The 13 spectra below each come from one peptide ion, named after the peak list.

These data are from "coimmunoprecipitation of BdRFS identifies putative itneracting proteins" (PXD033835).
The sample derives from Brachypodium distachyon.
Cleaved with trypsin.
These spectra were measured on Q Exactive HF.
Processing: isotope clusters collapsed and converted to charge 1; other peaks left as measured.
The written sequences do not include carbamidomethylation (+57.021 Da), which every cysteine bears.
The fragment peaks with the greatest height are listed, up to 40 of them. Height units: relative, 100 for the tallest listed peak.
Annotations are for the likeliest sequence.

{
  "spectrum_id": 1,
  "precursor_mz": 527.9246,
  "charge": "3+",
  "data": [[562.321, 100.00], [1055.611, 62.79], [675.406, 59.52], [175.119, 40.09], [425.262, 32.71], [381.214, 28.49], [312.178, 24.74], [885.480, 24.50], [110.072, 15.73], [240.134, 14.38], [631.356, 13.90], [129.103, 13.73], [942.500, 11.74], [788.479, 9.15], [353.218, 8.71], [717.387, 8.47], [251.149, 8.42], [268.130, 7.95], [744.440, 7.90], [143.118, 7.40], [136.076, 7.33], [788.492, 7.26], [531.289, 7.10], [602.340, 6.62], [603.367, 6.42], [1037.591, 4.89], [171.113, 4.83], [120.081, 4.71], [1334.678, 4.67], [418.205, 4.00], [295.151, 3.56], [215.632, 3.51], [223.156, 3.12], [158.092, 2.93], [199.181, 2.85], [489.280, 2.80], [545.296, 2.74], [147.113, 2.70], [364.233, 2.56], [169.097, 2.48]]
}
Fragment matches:
- y1 +R, 175.119
- y3 +QD, 418.205
- y4 +L, 531.289
- b2 +AV, 171.113
- y1-NH3, 158.092
- a2, 143.118
- imm. Y, 136.076
Match: AVEKEYEMALQDR, probability 90%

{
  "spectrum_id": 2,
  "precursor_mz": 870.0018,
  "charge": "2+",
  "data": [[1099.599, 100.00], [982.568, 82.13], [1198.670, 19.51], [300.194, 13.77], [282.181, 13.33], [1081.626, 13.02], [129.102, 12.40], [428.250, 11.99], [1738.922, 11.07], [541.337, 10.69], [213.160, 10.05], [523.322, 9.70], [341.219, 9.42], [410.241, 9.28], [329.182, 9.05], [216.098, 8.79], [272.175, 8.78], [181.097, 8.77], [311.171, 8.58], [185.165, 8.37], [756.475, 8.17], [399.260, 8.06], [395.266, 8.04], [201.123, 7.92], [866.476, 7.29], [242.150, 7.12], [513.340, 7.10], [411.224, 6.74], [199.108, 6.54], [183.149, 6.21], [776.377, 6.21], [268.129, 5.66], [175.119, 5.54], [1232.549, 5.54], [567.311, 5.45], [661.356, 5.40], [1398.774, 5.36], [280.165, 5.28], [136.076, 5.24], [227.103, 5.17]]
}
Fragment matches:
- y6, 661.356
- y7 +D, 776.377
- y10 +PII, 1099.599
- y11 +V, 1198.670
- y13 +SL, 1398.774
- b2 +VL, 213.160
- b3 +Q, 341.219
- b4 +S, 428.250
- b5 +L, 541.337
- y1-H2O, 129.102
- y3-H2O, 329.182
- b4-H2O, 410.241
- b4-NH3, 411.224
- b5-H2O, 523.322
- a2, 185.165
- a5, 513.340
- SL internal, 201.123
- QS internal, 216.098
- LQ internal, 242.150
- SLV-H2O internal, 282.181
- SLV internal, 300.194
- PIIDQ internal, 567.311
Match: VLQSLVPIIDQSVAEK, probability 90%

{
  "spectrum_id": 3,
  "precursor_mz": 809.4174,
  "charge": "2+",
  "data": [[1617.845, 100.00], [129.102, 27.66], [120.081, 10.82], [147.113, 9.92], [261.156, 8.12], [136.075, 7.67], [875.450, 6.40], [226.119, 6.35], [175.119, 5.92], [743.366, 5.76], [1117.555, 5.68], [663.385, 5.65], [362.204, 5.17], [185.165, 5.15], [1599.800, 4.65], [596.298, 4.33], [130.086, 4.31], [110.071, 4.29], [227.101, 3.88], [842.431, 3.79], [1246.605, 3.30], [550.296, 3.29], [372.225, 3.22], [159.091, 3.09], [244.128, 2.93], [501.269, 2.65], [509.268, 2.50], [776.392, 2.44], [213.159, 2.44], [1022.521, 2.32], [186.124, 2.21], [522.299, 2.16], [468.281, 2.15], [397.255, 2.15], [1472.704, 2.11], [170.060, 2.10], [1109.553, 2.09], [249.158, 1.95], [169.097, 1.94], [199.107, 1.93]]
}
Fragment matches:
- y1 +K, 147.113
- y2 +N, 261.156
- y3 +T, 362.204
- y4 +F, 509.268
- y5 +S, 596.298
- y6 +F, 743.366
- y7 +V, 842.431
- y9 +FQ, 1117.555
- y10 +E, 1246.605
- b2 +KG, 186.124
- b4 +SV, 372.225
- b5 +E, 501.269
- b7 +FQ, 776.392
- b8 +V, 875.450
- b9 +F, 1022.521
- b10 +S, 1109.553
- y1-H2O, 129.102
- y1-NH3, 130.086
- y2-NH3, 244.128
- y13-NH3, 1472.704
- b2-NH3, 169.097
- imm. F, 120.081
Match: KGSVEFQVFSFTNK, probability 99%

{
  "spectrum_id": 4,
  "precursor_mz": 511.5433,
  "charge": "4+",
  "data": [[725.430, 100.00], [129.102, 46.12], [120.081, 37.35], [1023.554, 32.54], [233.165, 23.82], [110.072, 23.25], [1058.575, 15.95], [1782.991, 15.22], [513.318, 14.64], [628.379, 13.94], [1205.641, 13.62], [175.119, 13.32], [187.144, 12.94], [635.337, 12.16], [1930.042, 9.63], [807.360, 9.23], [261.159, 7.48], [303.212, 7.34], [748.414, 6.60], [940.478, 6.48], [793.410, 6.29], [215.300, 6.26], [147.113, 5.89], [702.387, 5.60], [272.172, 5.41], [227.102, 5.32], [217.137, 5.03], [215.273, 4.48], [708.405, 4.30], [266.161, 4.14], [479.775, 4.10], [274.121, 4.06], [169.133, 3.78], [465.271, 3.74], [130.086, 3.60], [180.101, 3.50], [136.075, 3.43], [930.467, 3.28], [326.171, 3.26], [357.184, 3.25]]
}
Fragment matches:
- y1 +R, 175.119
- y2 +K, 303.212
- y4(2+) +VE, 266.161
- y5 +P, 628.379
- y6 +P, 725.430
- y15, 1782.991
- y16 +F, 1930.042
- b2 +LF, 261.159
- b12(2+), 708.405
- y4-H2O, 513.318
- b13-NH3(2+), 748.414
- a2, 233.165
- PVE internal, 326.171
- PPLEHK internal, 702.387
- imm. H, 110.072
- imm. F, 120.081
Match: LFEARPPLEHKPPVEKR, probability 90%

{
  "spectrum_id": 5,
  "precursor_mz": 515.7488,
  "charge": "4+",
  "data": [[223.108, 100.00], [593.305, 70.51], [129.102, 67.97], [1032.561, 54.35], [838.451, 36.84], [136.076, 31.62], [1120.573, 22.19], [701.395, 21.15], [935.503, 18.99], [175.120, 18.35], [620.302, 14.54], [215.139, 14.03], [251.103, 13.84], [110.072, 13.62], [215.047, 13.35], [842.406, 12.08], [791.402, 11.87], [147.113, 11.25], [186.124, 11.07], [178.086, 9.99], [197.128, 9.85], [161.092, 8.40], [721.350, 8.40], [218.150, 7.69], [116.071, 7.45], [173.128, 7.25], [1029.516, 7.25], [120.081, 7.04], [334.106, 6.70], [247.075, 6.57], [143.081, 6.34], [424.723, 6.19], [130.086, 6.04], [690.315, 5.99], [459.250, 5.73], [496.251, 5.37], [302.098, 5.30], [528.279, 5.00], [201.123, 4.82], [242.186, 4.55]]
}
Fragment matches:
- y1 +R, 175.120
- y4 +YSA, 496.251
- y5 +P, 593.305
- y11, 1120.573
- b2 +SY, 251.103
- a2, 223.108
- MDS internal, 334.106
- PGTSGK internal, 528.279
- imm. Y, 136.076
Match: SYMDSLKDPGTSGKPYSAR, probability 90%

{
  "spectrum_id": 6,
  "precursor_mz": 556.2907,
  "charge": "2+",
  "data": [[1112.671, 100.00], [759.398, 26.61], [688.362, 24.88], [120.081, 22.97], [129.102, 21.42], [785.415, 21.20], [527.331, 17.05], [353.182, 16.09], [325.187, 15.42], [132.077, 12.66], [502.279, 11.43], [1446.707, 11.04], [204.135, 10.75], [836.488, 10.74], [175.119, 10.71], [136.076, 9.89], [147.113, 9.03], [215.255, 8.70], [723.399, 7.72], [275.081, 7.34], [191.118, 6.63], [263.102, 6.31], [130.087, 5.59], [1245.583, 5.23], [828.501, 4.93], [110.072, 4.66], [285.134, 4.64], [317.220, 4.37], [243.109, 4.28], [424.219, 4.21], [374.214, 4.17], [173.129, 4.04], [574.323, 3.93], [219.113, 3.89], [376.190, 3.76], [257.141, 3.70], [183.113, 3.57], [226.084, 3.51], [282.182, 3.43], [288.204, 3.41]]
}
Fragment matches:
- y1 +K, 147.113
- y2 +G, 204.135
- y3 +L, 317.220
- y5 +EQ, 574.323
- y6 +N, 688.362
- y7 +A, 759.398
- b4, 353.182
- b5 +A, 424.219
- y1-H2O, 129.102
- y1-NH3, 130.087
- a4, 325.187
Match: (-17.03)-QGALANEQLGK, probability 99%

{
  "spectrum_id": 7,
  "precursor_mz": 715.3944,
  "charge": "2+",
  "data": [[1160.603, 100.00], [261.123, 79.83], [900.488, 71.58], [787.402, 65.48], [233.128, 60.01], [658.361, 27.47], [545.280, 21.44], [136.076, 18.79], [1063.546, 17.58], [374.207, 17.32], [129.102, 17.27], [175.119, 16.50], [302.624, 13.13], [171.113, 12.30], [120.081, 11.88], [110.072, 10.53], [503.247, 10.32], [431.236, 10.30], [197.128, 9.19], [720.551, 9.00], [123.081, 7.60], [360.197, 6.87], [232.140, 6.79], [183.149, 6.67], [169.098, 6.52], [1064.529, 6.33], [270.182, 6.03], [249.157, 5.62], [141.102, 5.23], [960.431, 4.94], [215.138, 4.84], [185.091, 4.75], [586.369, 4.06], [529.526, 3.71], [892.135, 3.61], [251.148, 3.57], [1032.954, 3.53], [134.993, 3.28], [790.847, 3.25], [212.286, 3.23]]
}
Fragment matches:
- y1 +R, 175.119
- y2 +G, 232.140
- y3 +Q, 360.197
- y4 +A, 431.236
- y5 +N, 545.280
- y6 +L, 658.361
- y7 +E, 787.402
- y8 +I, 900.488
- y9 +Y, 1063.546
- y10 +P, 1160.603
- b2 +LG, 171.113
- b3 +V, 270.182
- VP internal, 197.128
- PY-CO internal, 233.128
- PY internal, 261.123
- PYI internal, 374.207
- PYIE internal, 503.247
- imm. Y, 136.076
Match: LGVPYIELNAQGR, probability 99%

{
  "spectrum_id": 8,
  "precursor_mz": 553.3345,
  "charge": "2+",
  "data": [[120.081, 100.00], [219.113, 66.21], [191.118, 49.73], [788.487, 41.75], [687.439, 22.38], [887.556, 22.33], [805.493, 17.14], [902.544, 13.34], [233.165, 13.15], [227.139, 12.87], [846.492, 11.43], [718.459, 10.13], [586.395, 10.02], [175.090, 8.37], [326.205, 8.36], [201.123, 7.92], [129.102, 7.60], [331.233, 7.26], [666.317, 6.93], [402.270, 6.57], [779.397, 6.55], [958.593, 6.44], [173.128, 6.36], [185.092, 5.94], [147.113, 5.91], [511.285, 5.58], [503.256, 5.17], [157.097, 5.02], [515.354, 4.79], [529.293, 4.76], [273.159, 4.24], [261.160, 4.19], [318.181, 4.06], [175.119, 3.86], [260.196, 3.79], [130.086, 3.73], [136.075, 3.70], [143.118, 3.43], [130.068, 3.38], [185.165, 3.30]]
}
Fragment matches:
- y1 +K, 147.113
- y2 +L, 260.196
- y3 +A, 331.233
- y4 +A, 402.270
- y5 +L, 515.354
- y6 +A, 586.395
- y7 +T, 687.439
- y8 +T, 788.487
- y9 +V, 887.556
- y10 +A, 958.593
- b2 +FA, 219.113
- b3 +V, 318.181
- y1-H2O, 129.102
- y1-NH3, 130.086
- a2, 191.118
- VT-CO internal, 173.128
- VT internal, 201.123
- imm. F, 120.081
Match: FAVTTALAALK, probability 99%

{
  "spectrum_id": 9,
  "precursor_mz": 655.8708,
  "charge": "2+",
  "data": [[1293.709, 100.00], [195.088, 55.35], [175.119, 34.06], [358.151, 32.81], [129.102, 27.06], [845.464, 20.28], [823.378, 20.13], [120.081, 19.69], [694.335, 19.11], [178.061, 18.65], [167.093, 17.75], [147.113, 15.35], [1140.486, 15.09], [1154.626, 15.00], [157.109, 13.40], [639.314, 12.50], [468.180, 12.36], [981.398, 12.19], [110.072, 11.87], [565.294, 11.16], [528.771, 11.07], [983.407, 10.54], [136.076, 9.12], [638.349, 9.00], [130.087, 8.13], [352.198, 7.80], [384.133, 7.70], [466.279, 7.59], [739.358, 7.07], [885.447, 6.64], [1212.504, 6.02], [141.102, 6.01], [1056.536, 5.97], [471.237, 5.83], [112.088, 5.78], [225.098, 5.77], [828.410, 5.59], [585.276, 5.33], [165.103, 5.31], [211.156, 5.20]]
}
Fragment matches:
- y1 +R, 175.119
- y4 +PPP, 466.279
- y8, 885.447
- y11 +VGI, 1154.626
- b8, 845.464
- y1-H2O, 157.109
- y3-NH3, 352.198
- imm. R-NH3, 112.088
- imm. F, 120.081
Match: RVGIFSQGPPPR, probability 90%

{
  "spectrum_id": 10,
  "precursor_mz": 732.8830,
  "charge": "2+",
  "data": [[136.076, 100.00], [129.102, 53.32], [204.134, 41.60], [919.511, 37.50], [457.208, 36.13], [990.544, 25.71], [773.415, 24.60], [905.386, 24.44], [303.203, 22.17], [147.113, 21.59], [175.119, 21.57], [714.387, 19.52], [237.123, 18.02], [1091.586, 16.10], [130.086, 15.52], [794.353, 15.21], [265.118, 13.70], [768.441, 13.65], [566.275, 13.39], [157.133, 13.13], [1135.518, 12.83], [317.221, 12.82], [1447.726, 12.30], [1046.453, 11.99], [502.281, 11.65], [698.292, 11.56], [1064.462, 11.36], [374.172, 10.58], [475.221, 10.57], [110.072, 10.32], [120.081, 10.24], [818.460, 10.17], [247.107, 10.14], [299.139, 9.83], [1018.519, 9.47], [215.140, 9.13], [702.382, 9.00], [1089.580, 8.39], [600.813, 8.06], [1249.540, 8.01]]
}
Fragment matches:
- y1 +K, 147.113
- y7, 818.460
- y8 +T, 919.511
- y9 +A, 990.544
- y10 +T, 1091.586
- b3 +(-17.03)-QVY, 374.172
- b4 +T, 475.221
- y1-H2O, 129.102
- y1-NH3, 130.086
- b4-H2O, 457.208
- imm. Y, 136.076
Match: (-17.03)-QVYTATDDLSLKK, probability 90%

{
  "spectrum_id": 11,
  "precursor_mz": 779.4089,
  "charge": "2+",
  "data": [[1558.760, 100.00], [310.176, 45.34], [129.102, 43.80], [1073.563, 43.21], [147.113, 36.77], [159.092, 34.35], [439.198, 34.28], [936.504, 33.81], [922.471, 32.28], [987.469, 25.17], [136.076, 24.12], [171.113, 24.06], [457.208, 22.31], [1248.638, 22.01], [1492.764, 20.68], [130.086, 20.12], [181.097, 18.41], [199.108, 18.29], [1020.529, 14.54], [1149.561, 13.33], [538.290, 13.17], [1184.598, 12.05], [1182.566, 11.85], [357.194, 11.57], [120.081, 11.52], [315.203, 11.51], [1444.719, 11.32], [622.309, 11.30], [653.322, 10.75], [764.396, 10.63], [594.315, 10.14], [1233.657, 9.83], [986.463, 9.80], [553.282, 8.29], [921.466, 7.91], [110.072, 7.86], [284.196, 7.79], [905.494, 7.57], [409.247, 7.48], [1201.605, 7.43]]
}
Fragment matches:
- y1 +K, 147.113
- y2 +Y, 310.176
- y3 +V, 409.247
- y4 +E, 538.290
- y5 +D, 653.322
- y8 +GLL, 936.504
- y9 +H, 1073.563
- y10 +Q, 1201.605
- y12 +GW, 1444.719
- b2 +LG, 171.113
- b3 +W, 357.194
- b5 +QH, 622.309
- b8 +GLL, 905.494
- b9 +D, 1020.529
- b10 +E, 1149.561
- b11 +V, 1248.638
- y1-H2O, 129.102
- y1-NH3, 130.086
- y10-NH3, 1184.598
- a5, 594.315
- GLL internal, 284.196
- imm. H, 110.072
- imm. Y, 136.076
- imm. W, 159.092
Match: LGWQHGLLDEVYK, probability 99%

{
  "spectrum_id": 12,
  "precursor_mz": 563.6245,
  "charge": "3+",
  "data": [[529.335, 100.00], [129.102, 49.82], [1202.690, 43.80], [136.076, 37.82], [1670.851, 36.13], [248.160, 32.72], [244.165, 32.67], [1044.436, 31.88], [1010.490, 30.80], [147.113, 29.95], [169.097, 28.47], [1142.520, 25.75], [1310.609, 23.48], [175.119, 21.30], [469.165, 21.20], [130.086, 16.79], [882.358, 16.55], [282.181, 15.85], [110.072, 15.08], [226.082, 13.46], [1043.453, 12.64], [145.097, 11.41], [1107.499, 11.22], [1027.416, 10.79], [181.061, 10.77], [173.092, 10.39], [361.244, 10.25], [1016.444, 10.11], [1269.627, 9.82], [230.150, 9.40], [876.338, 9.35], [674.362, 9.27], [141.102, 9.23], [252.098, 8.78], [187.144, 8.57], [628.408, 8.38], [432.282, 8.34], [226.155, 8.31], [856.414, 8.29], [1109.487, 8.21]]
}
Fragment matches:
- y1 +K, 147.113
- y2 +T, 248.160
- y3 +L, 361.244
- y4 +A, 432.282
- y5 +P, 529.335
- y6 +V, 628.408
- y11, 1202.690
- y1-H2O, 129.102
- y1-NH3, 130.086
- y2-H2O, 230.150
- b2-NH3, 226.082
- b4-H2O, 469.165
- b9-H2O, 1043.453
- b9-NH3, 1044.436
- b10-H2O, 1142.520
- b12-H2O, 1310.609
- PA-CO internal, 141.102
- PA internal, 169.097
- PAL internal, 282.181
- imm. Y, 136.076
Match: QNEDYRSPAVPALTK, probability 99%

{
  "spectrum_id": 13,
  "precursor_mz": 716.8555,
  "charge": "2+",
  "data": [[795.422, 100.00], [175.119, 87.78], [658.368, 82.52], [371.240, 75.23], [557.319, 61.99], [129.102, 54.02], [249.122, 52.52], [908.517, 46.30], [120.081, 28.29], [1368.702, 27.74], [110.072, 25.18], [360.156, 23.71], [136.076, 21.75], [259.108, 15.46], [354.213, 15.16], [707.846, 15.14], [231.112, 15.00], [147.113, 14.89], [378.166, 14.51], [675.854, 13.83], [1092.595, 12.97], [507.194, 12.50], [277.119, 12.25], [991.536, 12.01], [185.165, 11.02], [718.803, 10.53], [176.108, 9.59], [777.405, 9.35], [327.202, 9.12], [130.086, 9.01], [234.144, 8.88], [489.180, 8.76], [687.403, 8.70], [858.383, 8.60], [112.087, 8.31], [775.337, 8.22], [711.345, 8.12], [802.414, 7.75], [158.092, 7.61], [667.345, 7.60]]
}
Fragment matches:
- y1 +R, 175.119
- y3 +PV, 371.240
- y4 +W, 557.319
- y5 +T, 658.368
- y6 +H, 795.422
- y7 +L, 908.517
- b2 +EF, 277.119
- b3 +T, 378.166
- b6 +M(+15.99)LH, 775.337
- y1-NH3, 158.092
- y3-NH3, 354.213
- y9-CH4SO, 1092.595
- b2-H2O, 259.108
- b3-H2O, 360.156
- b4-H2O, 507.194
- b6-CH4SO, 711.345
- b7-H2O, 858.383
- a2, 249.122
- prec-H2O(2+), 707.846
- imm. H, 110.072
- imm. R-NH3, 112.087
- imm. F, 120.081
Match: EFTM(+15.99)LHTWPVR, probability 99%